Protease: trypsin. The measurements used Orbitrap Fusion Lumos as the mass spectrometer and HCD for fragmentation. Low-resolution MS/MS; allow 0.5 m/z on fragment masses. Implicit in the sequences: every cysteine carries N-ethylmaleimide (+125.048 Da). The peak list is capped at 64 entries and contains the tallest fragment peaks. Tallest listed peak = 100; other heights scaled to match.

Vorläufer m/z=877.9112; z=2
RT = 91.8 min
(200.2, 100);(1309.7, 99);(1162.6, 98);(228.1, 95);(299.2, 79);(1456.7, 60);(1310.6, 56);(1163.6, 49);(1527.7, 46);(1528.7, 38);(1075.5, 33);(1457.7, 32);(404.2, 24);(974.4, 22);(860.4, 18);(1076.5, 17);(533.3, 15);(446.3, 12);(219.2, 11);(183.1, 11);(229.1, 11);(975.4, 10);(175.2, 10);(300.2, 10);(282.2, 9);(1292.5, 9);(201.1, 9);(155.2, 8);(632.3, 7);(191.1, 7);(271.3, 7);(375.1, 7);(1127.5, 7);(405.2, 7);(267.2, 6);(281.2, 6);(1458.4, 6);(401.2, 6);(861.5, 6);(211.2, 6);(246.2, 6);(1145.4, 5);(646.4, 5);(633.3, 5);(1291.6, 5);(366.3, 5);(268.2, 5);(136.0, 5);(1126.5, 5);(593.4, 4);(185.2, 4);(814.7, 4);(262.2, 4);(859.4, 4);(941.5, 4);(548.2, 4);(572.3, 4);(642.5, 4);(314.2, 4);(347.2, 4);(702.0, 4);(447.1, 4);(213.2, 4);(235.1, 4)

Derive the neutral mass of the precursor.
Multiplying (m/z − 1.00728) by 2 gives a neutral mass of 1753.808 Da.

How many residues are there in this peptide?
The peptide has 15 residues.

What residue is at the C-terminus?
It is arginine (R).

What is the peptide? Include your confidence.
NIAFFSTNCVEGTAR (secure, 99%)

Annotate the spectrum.
m/z 175.2: y1+
m/z 246.2: y2+
m/z 347.2: y3+
m/z 404.2: y4+
m/z 533.3: y5+
m/z 632.3: y6+
m/z 860.4: y7+
m/z 974.4: y8+
m/z 1075.5: y9+
m/z 1162.6: y10+
m/z 1309.7: y11+
m/z 1456.7: y12+
m/z 1527.7: y13+
m/z 228.1: b2+
m/z 299.2: b3+
m/z 446.3: b4+
m/z 593.4: b5+
m/z 1145.4: y10-NH3+
m/z 1291.6: y11-H2O+
m/z 1292.5: y11-NH3+
m/z 646.4: y11-H2O++
m/z 211.2: b2-NH3+
m/z 281.2: b3-H2O+
m/z 282.2: b3-NH3+
m/z 200.2: a2+
m/z 271.3: a3+
m/z 405.2: y4+ M+1
m/z 447.1: b4+ M+1
m/z 861.5: y7+ M+1
m/z 975.4: y8+ M+1
m/z 1076.5: y9+ M+1
m/z 1163.6: y10+ M+1
m/z 1310.6: y11+ M+1
m/z 1457.7: y12+ M+1
m/z 1528.7: y13+ M+1